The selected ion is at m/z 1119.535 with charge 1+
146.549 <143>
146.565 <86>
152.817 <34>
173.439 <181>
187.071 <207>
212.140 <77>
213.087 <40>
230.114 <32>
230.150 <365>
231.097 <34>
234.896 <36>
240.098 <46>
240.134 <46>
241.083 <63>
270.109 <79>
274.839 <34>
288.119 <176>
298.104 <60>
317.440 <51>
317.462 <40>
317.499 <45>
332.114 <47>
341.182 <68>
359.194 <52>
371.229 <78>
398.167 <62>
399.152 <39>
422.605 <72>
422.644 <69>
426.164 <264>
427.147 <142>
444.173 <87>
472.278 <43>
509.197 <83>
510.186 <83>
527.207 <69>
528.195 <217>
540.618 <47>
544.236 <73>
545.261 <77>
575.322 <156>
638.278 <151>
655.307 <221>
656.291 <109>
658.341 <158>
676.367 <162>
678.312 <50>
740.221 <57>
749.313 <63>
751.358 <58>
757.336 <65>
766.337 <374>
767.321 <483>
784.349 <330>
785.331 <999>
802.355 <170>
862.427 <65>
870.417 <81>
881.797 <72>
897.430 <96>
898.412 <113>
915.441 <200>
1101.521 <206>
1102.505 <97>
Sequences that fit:
1) QEGETKELW 0.99
Modified residues: none
Calculated monoisotopic mass: 1118.5244 Da
Share of listed intensity explained: 61%
Backbone bonds with an ion: 5 of 8
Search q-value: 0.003
Species: Homo sapiens
Residues whose order the peaks leave open: Q1-E2, G3-E4, K6-E7
Labelled peaks: {"y4": 575.322, "y5": 676.367, "y7": 862.427, "b4": 444.173, "b7": 802.355, "b8": 915.441, "b4-H2O": 426.164, "b4-NH3": 427.147, "b5-H2O": 527.207, "b5-NH3": 528.195, "b6-H2O": 655.307, "b6-NH3": 656.291, "b7-H2O": 784.349, "b7-NH3": 785.331, "b8-H2O": 897.430, "b8-NH3": 898.412, "a2": 230.114, "prec-H2O": 1101.521, "prec-NH3": 1102.505, "EG internal": 187.071, "TK-H2O internal": 212.140, "ET-H2O internal": 213.087, "TK internal": 230.150, "ET internal": 231.097, "GET-H2O internal": 270.109, "GET internal": 288.119, "ETK-H2O internal": 341.182, "ETK internal": 359.194, "KEL internal": 371.229, "TKEL internal": 472.278}

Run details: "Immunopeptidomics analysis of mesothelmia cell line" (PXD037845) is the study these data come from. Biological source: Homo sapiens. A protease was not used on the sample before the peptides were measured. Mass spectrometer used: Orbitrap Fusion.